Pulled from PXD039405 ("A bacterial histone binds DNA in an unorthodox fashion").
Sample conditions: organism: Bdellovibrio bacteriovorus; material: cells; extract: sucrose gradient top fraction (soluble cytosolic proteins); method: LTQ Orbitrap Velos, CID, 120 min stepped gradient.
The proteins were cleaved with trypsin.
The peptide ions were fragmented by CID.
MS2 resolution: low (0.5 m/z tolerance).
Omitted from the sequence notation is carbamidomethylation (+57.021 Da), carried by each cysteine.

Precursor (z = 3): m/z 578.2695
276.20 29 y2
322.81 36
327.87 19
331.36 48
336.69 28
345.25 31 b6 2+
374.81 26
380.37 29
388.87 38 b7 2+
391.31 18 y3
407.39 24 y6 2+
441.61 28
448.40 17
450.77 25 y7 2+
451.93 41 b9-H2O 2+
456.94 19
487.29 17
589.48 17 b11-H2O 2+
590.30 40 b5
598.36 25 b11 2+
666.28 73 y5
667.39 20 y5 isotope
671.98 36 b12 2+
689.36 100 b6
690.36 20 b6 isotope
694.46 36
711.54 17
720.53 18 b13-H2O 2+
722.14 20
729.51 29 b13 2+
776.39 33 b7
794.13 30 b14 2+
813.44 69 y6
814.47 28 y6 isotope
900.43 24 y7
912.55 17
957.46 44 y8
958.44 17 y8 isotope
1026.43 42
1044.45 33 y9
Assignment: GRFDNVSGSFQFDEK
Confidence in the match: confident
Elemental formula: C76H109N21O26 | Calculated monoisotopic mass: 1731.7853 Da | Protein: Putative exported protein (Bd3088, Q6MIR2) | Location: 46-60 | Taxon: Bdellovibrio bacteriovorus | Observed mass: 1731.787 Da | Order not fixed by the main ion series: G1-N5